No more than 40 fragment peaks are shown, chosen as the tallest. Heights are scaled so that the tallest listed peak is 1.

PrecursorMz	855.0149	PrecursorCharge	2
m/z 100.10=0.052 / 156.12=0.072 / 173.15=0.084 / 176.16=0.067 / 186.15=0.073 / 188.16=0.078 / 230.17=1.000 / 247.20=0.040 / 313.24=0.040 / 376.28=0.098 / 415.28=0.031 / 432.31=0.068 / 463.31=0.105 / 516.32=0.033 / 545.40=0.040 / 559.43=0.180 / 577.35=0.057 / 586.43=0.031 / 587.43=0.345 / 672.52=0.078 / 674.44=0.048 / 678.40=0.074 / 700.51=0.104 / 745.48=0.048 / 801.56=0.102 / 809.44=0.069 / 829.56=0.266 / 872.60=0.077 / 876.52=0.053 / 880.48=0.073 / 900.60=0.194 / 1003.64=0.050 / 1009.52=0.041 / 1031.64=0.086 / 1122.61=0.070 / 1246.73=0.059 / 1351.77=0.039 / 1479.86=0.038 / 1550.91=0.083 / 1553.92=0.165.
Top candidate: [TMT6plex]-K[TMT6plex]LEAMTNSK[TMT6plex] (near certain)
Mods: a TMT 6/10/11-plex tag on the N-terminus, a TMT 6/10/11-plex tag on K1 and a TMT 6/10/11-plex tag on K9
Error: -0.5 ppm
Matched intensity: 73%
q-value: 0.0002
Protein match: Vinculin (VCL, P18206)
Location: 373-381
Taxon: Homo sapiens
Observed mass: 1708.015 Da
Order not fixed by the main ion series: none
Assigned peaks:
m/z 100.10=0.052 (unassigned) / 156.12=0.072 (unassigned) / 173.15=0.084 (unassigned) / 176.16=0.067 (unassigned) / 186.15=0.073 (unassigned) / 188.16=0.078 (unassigned) / 230.17=1.000 (cleaved tag) / 247.20=0.040 (unassigned) / 313.24=0.040 (unassigned) / 376.28=0.098 (y1) / 415.28=0.031 (unassigned) / 432.31=0.068 (unassigned) / 463.31=0.105 (y2) / 516.32=0.033 (b5(2+)) / 545.40=0.040 (unassigned) / 559.43=0.180 (a1) / 577.35=0.057 (y3) / 586.43=0.031 (unassigned) / 587.43=0.345 (b1) / 672.52=0.078 (a2) / 674.44=0.048 (unassigned) / 678.40=0.074 (y4) / 700.51=0.104 (b2) / 745.48=0.048 (unassigned) / 801.56=0.102 (a3) / 809.44=0.069 (y5) / 829.56=0.266 (b3) / 872.60=0.077 (a4) / 876.52=0.053 (unassigned) / 880.48=0.073 (y6) / 900.60=0.194 (b4) / 1003.64=0.050 (a5) / 1009.52=0.041 (y7) / 1031.64=0.086 (b5) / 1122.61=0.070 (y8) / 1246.73=0.059 (b7) / 1351.77=0.039 (unassigned) / 1479.86=0.038 (unassigned) / 1550.91=0.083 (unassigned) / 1553.92=0.165 (unassigned).

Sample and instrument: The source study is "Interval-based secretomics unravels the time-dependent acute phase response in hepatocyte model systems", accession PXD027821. The sample analysed here came from Homo sapiens. Protease used: trypsin. Which instrument? Q Exactive.